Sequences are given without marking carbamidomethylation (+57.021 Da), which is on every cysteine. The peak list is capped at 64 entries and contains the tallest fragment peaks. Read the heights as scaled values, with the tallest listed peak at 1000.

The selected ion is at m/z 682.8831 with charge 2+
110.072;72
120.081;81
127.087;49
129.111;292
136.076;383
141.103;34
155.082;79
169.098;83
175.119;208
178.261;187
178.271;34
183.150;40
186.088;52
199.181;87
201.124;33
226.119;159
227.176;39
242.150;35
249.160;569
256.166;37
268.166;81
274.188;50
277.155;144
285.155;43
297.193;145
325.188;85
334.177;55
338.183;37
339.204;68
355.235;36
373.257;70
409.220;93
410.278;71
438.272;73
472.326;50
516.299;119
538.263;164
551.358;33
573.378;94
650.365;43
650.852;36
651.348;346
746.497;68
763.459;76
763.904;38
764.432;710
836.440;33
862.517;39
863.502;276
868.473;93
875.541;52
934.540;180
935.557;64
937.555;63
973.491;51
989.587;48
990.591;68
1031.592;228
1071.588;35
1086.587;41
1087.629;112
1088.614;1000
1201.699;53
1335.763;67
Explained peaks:
* 175.119 = y1
* 338.183 = y2
* 409.220 = y3
* 538.263 = y4
* 651.348 = y5
* 764.432 = y6
* 863.502 = y7
* 934.540 = y8
* 1031.592 = y9
* 516.299 = y9(2+)
* 1088.614 = y10
* 1201.699 = y11
* 277.155 = b2
* 334.177 = b3
* 1071.588 = y10-NH3
* 249.160 = a2
* 127.087 = int(GP-CO)
* 141.103 = int(PA-CO)
* 155.082 = int(GP)
* 169.098 = int(PA)
* 199.181 = int(LL-CO)
* 226.119 = int(GPA)
* 227.176 = int(LL)
* 268.166 = int(LGP)
* 325.188 = int(GPAV)
* 339.204 = int(LGPA)
* 136.076 = immonium Y
Sequence: YLGPAVLLQ[+0.9840]AYR (secure, 99%)
Modifications: deamidation on Q9
Matched intensity: 68%
Backbone bonds with an ion: 11 of 11
Species: Rhizobium etli
Residues the ladder does not order: none

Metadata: Derived from Rhizobium etli CFN 42. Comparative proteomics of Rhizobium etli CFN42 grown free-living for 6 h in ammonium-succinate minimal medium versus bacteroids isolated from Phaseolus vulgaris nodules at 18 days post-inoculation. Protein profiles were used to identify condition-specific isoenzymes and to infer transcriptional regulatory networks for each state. The sample: strain: CFN42; material: free-living cells; setting: free-living culture; time: 6 h growth; medium: minimal medium with ammonium chloride and succinate. Protease: trypsin. Fragmentation by HCD; spectra measured on LTQ.